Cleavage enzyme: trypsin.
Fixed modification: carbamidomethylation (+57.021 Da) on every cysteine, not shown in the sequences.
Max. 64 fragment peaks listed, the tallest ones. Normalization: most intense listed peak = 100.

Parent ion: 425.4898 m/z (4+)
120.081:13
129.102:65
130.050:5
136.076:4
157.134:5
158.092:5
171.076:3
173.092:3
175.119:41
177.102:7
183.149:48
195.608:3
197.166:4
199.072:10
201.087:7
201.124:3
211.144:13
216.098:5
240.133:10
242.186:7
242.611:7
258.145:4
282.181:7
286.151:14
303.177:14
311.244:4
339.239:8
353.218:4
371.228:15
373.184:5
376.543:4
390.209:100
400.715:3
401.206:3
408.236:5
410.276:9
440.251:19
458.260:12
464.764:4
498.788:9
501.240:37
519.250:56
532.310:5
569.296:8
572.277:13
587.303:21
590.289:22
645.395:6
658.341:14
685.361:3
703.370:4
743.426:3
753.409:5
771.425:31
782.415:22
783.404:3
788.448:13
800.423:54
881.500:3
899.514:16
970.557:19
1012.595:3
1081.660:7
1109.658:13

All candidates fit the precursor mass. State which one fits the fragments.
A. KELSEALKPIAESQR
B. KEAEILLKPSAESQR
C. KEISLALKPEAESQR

KELSEALKPIAESQR, labeled A. The b and y ion matches total 19 for A, 8 for B and 10 for C.

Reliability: 0.99
Assigned peaks:
ion	m/z
y1-NH3	158.092
int. EA-CO	173.092
y1	175.119
int. PI-CO	183.149
y3^2+	195.608
int. EA	201.087
int. LS	201.124
int. PI	211.144
int. SQ	216.098
b2-H2O	240.133
int. LK	242.186
b2	258.145
int. PIA	282.181
y2-NH3	286.151
y2	303.177
int. LKP	339.239
b3-H2O	353.218
b3	371.228
y3-NH3	373.184
y3	390.209
y7^2+	400.715
int. LSEA	401.206
int. ALKP	410.276
b4-H2O	440.251
b4	458.260
y8^2+	464.764
b9^2+	498.788
y4-H2O	501.240
y4	519.250
b5-H2O	569.296
y5-H2O	572.277
b5	587.303
y5	590.289
b6	658.341
y6-H2O	685.361
y6	703.370
a7	743.426
b7-H2O	753.409
b7	771.425
y7-H2O	782.415
y7-NH3	783.404
y7	800.423
b8-H2O	881.500
b8	899.514
a10	1081.660
b10	1109.658